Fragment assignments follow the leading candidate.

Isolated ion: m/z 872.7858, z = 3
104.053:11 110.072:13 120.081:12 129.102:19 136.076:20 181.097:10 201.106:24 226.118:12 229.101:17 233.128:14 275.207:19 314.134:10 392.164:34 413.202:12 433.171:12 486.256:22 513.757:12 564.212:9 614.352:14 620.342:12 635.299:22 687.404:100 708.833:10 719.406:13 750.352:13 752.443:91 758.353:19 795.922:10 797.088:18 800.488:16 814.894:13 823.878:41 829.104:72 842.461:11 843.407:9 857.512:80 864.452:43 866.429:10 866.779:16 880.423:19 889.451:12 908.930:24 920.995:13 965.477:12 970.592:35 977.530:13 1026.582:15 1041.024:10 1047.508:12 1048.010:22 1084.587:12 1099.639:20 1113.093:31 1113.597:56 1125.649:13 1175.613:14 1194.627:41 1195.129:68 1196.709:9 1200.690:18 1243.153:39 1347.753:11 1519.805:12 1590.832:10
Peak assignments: 687.404 is y6, 857.512 is y8, 829.104 is y23³⁺, 1195.129 is y22²⁺ isotope, 1113.597 is y21²⁺ isotope, 864.452 is y16²⁺, 823.878 is b15²⁺, 1194.627 is y22²⁺, 1243.153 is y23²⁺, 970.592 is y9, 392.164 is b3, 1113.093 is y21²⁺, 201.106 is a2, 908.930 is b17²⁺, 635.299 is b12²⁺, 1099.639 is y10, 136.076 is Imm-Y, 880.423 is b16²⁺, 129.102 is y1-H2O, 275.207 is y2, 758.353 is b7-H2O, 1200.690 is y11, 229.101 is b2, 866.779 is prec-H2O³⁺, 800.488 is y7, 920.995 is y17²⁺, 110.072 is Imm-H, 977.530 is y18²⁺, 750.352 is b14-H2O²⁺, 1519.805 is y14, 513.757 is b9²⁺, 413.202 is internal PSEV, 1084.587 is y20²⁺, 433.171 is internal PYGD, 889.451 is b8, 120.081 is Imm-F, 965.477 is b18²⁺, 1347.753 is y12, 104.053 is Imm-M, 314.134 is internal PSE, 795.922 is y15²⁺, 708.833 is b13²⁺, 1590.832 is y15, 564.212 is b5
Suggested sequence: MPYGDVLIHAGDFTELGLPSEVKK (high, 99%)
Elemental formula: C119H186N28O36S; Share of listed intensity explained: 76%; Bonds covered: 18 of 23

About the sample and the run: Sample conditions: run type: standard. Fragmentation | HCD. No biological sample was used; the peptides were synthesised.